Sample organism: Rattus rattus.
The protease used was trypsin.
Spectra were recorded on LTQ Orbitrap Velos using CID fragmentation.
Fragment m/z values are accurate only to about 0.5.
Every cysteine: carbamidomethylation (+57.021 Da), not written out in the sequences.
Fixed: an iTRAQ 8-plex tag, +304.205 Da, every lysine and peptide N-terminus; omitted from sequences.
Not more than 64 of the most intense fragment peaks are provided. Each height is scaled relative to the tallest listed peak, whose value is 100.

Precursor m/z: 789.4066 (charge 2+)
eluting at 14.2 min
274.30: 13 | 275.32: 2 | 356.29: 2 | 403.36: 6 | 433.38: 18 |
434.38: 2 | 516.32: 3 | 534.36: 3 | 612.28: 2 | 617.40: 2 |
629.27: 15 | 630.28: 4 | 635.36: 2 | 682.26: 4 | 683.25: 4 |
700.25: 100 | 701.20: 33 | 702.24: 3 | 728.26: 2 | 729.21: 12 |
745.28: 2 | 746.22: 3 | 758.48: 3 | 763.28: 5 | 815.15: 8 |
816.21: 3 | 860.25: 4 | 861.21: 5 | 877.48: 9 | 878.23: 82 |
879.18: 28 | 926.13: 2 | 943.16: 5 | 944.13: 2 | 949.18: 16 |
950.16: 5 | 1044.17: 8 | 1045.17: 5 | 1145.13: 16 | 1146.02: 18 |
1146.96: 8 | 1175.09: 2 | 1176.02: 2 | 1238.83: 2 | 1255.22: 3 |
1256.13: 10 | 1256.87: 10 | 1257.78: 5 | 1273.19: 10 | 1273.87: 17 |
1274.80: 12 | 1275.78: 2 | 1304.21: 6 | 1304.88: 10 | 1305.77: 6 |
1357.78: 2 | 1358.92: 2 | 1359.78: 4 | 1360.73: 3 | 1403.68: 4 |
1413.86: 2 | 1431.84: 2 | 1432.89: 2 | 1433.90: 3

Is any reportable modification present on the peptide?
No, there is none to report.

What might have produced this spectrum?
QTTQDAPEEVR (very high, 99%)

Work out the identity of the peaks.
274.30 = y(2) +VR, 629.27 = y(5) +PEE, 700.25 = y(6) +A, 815.15 = y(7) +D, 433.38 = b(1) +Q, 534.36 = b(2) +T, 635.36 = b(3) +T, 763.28 = b(4) +Q, 878.23 = b(5) +D, 949.18 = b(6) +A, 1403.68 = b(10), 612.28 = y(5)-NH3, 682.26 = y(6)-H2O, 683.25 = y(6)-NH3, 516.32 = b(2)-H2O, 617.40 = b(3)-H2O, 745.28 = b(4)-H2O, 746.22 = b(4)-NH3, 860.25 = b(5)-H2O, 861.21 = b(5)-NH3, 434.38 = b(1) 13C, 630.28 = y(5) 13C, 701.20 = y(6) 13C, 816.21 = y(7) 13C, 879.18 = b(5) 13C, 950.16 = b(6) 13C

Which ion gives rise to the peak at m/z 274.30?
m/z 274.30 is assigned as y(2), that is, the last 2 residues (VR), charge 1+.